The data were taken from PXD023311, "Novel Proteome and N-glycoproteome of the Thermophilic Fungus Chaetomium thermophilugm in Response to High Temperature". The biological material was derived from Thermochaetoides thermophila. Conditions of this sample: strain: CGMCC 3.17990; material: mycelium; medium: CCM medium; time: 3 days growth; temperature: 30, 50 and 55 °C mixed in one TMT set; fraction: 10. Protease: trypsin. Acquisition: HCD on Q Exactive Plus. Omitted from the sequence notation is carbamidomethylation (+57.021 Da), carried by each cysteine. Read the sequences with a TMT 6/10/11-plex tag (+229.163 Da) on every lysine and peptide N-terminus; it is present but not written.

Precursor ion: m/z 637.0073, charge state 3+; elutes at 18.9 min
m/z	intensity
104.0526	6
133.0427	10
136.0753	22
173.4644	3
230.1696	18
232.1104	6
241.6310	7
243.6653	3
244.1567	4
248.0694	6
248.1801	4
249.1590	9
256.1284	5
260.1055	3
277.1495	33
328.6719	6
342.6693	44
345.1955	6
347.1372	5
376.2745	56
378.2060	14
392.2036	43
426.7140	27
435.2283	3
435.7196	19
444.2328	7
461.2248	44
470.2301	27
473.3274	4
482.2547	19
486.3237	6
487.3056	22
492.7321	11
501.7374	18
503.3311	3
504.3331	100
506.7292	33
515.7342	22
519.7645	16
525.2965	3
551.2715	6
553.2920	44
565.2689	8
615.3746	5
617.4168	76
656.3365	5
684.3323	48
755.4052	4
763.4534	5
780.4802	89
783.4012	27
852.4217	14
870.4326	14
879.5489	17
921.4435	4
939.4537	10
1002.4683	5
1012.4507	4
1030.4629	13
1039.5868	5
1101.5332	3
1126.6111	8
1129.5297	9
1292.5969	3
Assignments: 104.0526 (imm. M), 133.0427 (imm. C(cam)), 136.0753 (imm. Y), 230.1696 (intact tag), 232.1104 (internal-CV-CO), 241.6310 (b2++), 244.1567 (y2-NH3++), 248.0694 (internal-SC), 260.1055 (internal-CV), 277.1495 (b3++), 342.6693 (b4++), 345.1955 (b1), 347.1372 (internal-VSC), 376.2745 (y1), 392.2036 (b5++), 426.7140 (b6-H2O++), 435.7196 (b6++), 482.2547 (b2), 486.3237 (y2-H2O), 487.3056 (y2-NH3), 504.3331 (y2), 506.7292 (b7-H2O++), 515.7342 (b7++), 525.2965 (a3), 553.2920 (b3), 565.2689 (b8++), 617.4168 (y3), 656.3365 (a4), 684.3323 (b4), 755.4052 (a5), 763.4534 (y4-NH3), 780.4802 (y4), 783.4012 (b5), 852.4217 (b6-H2O), 870.4326 (b6), 879.5489 (y5), 1002.4683 (a7), 1012.4507 (b7-H2O), 1030.4629 (b7), 1039.5868 (y6), 1101.5332 (a8), 1126.6111 (y7), 1129.5297 (b8), 1292.5969 (b9)
Candidate: DHAMVSCVYLQK (firm)
Mods: only the fixed ones
Elemental formula: C78[13C]8H139N19[15N]2O23S2
Calculated mass: 1908.0003 Da
Precursor mass error: -0.1 ppm
Explained intensity: 82%
Bond coverage: 11 of 11
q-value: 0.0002
Measured neutral mass: 1908.000 Da